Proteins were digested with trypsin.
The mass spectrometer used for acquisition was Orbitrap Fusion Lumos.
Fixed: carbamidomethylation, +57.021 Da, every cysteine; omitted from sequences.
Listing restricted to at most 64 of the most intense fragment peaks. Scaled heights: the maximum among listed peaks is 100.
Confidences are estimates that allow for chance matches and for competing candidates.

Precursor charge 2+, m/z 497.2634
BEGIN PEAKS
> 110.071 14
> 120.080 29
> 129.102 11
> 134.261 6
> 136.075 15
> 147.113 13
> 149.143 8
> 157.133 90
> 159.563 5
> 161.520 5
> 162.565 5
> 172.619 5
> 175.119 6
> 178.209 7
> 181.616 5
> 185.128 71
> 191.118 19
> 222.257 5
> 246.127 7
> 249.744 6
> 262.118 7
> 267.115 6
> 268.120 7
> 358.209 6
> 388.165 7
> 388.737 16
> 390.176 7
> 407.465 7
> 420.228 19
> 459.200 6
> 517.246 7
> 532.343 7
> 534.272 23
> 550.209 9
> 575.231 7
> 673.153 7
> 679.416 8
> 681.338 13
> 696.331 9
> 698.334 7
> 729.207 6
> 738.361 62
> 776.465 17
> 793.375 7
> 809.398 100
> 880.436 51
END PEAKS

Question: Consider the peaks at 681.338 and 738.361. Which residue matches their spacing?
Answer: gap=57.023; residue=glycine (G); residue mass=57.021

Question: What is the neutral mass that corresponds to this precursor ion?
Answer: From (m/z − 1.00728) × 2 we get 992.512 Da.

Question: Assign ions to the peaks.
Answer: 147.113 y1 +K | 420.228 y3 +CI | 534.272 y4 +N | 681.338 y5 +F | 738.361 y6 +G | 809.398 y7 +A | 880.436 y8 +A | 185.128 b2 +LA | 129.102 y1-H2O | 517.246 y4-NH3 | 157.133 a2 | 262.118 int. FN | 388.165 int. NCI | 390.176 int. AGFN | 120.080 imm F

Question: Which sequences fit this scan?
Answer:
1. LAAGFNCIK, probability 99%